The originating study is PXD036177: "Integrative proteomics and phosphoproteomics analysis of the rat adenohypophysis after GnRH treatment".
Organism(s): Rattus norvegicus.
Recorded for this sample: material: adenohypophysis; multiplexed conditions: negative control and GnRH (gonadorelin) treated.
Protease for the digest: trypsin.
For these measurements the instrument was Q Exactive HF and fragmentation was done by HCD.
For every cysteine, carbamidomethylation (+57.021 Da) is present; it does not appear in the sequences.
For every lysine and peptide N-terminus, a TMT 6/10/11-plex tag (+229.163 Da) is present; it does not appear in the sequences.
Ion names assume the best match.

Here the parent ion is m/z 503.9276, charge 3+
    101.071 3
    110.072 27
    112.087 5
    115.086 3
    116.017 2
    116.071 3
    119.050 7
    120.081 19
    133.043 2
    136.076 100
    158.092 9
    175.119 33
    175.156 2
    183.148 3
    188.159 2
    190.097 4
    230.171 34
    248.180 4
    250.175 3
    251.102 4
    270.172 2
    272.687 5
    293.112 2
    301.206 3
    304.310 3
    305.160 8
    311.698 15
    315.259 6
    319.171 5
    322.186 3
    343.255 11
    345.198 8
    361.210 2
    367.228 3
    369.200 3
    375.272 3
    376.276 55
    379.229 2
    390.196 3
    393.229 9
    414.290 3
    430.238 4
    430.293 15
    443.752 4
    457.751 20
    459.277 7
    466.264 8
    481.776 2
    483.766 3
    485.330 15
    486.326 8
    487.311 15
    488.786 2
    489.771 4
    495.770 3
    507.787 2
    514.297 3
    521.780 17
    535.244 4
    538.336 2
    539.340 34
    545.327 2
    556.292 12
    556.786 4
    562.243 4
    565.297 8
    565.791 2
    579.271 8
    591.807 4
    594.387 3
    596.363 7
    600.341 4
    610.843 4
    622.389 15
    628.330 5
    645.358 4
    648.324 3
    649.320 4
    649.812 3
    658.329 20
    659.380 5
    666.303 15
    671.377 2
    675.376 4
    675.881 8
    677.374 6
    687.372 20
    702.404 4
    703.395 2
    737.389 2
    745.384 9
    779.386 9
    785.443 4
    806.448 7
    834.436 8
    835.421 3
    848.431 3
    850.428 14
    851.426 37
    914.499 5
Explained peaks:
175.119 → y1 +R
319.171 → y3 +GS
535.244 → y5 +TD
648.324 → y6 +L
745.384 → y7 +P
345.198 → b1 +D
628.330 → b3 +PW
158.092 → y1-NH3
600.341 → a3
110.072 → immonium H
112.087 → immonium R-NH3
230.171 → whole tag
Candidate peptides:
1. DPWHPLTDGSR (0.90)
Modified residues: only the fixed ones; Molecular formula: C64[13C]4H101N18[15N]O20; Backbone bonds with an ion: 7 of 10; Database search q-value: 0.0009; Stretches of unproven order: P2-W3, T7-D8, G9-S10